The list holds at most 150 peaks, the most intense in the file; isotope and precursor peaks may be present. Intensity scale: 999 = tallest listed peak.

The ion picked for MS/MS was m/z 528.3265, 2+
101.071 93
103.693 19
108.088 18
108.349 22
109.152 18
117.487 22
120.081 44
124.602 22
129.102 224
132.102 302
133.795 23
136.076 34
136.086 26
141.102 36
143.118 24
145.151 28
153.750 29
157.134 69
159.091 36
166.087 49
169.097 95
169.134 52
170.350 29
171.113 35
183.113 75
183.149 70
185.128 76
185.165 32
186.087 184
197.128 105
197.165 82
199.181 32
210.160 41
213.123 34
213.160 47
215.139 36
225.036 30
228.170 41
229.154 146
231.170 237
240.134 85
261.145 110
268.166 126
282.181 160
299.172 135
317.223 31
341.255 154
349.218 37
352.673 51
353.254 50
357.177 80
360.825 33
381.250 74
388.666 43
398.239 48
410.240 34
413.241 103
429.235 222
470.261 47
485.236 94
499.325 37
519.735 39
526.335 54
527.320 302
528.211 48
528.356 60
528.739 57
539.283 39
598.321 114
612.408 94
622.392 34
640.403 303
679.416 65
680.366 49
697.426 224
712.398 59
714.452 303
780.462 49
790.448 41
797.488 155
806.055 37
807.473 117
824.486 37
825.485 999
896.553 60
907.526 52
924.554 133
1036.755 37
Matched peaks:
101.071 immonium Q
132.102 y1
210.160 b2-H2O
213.160 y2-H2O
228.170 b2
231.170 y2
299.172 internal-LGQ
341.255 b3
349.218 b7(2+)
357.177 internal-GELG
381.250 b4-NH3
398.239 y4-H2O
413.241 b8(2+)
612.408 a6
622.392 b6-H2O
640.403 b6
679.416 b7-H2O
697.426 b7
797.488 a8
807.473 b8-H2O
825.485 b8
896.553 a9
907.526 b9-NH3
924.554 b9
Call: KVLGELGQVL
Est. probability: 99%
Lower-ranked matches: n/a
Modified residues: none
Molecular formula: C48H86N12O14
Calculated monoisotopic mass: 1054.6386 Da
Intensity explained: 46%
Bonds covered: 6 of 9
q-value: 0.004
Protein: NADH dehydrogenase [ubiquinone] 1 alpha subcomplex subunit 9, mitochondrial (nduf-9, Q9N3H3)
Protein's organism: Caenorhabditis elegans
Order not shown by the fragments: K1-V2, G4-L6

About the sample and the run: Organism of origin: Caenorhabditis elegans. Sample details: strain: syp-4::ha(ie29); gfp::cosa-1(meIs8); genotype: HA-tagged SYP-4, GFP-tagged COSA-1; material: meiotic nuclei from germline; time: young adult (48 hours after L1); medium: peptone-enriched nematode growth medium with E. coli OP50; treatment: bait: anti-HA antibody (SYP-4::HA); extract: anti-HA immunoprecipitation, in-gel digestion. Cleaved with chymotrypsin.